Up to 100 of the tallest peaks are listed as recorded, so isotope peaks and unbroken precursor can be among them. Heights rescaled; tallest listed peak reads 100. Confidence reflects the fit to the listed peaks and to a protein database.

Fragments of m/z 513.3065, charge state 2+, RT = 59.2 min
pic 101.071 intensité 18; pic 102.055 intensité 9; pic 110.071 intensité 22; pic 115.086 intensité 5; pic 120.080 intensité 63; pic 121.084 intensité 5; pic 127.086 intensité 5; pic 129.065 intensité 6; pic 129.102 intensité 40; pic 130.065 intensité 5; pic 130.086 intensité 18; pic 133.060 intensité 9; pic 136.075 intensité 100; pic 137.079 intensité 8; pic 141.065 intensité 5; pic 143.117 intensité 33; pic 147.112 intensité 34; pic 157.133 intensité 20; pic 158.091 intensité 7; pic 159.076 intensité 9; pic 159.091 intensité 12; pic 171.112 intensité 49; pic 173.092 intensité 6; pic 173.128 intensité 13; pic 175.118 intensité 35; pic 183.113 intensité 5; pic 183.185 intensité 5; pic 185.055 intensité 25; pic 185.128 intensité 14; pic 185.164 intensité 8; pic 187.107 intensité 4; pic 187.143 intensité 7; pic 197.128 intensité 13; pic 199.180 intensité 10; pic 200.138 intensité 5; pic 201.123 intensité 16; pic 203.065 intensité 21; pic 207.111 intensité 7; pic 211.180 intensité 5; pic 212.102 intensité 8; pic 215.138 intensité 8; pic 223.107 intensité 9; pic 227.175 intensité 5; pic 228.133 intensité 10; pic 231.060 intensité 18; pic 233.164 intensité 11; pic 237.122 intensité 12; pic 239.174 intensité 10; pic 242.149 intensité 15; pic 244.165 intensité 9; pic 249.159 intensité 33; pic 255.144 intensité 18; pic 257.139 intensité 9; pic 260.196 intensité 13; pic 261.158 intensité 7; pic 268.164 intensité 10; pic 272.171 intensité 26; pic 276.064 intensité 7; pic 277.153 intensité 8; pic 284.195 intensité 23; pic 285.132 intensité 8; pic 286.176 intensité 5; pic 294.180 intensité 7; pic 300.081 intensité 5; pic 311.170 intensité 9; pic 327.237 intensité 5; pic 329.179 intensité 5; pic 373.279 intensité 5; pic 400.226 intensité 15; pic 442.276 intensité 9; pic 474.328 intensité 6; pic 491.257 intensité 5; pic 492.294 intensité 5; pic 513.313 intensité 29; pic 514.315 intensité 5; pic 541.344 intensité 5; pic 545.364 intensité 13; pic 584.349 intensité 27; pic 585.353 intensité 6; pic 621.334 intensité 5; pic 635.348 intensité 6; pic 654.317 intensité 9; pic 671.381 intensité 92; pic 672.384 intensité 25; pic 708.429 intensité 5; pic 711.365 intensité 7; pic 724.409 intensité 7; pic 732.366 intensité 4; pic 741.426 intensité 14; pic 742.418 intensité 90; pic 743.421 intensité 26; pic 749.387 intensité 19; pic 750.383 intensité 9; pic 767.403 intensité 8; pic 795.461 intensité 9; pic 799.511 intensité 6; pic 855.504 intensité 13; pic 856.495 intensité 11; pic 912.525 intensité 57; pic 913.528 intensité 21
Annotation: y1 175.118, y2 272.171, y3 400.226, y5 584.349, y6 671.381, y7 742.418, y8 855.504, y9 912.525, b2 171.112, b3 284.195, y1-NH3 158.091, y2-NH3 255.144, y7-H2O 724.409, a2 143.117, GLA internal 242.149, GLAS internal 329.179, imm Q 101.071, y5 M+1 585.353, y6 M+1 672.384, y7 M+1 743.421, y9 M+1 913.528
Putative peptide: IGLASALQPR (high)
Modified residues: none; Calculated monoisotopic mass: 1024.6029 Da; Precursor error: -4.4 ppm; Organism: Homo sapiens

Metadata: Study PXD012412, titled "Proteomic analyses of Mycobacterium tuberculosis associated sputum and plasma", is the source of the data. Species listed for the study: Mycobacterium tuberculosis and Homo sapiens. Sample details: extract: FASP tryptic digest. Proteolysis was carried out with trypsin. Instrument and fragmentation method: Q Exactive, HCD.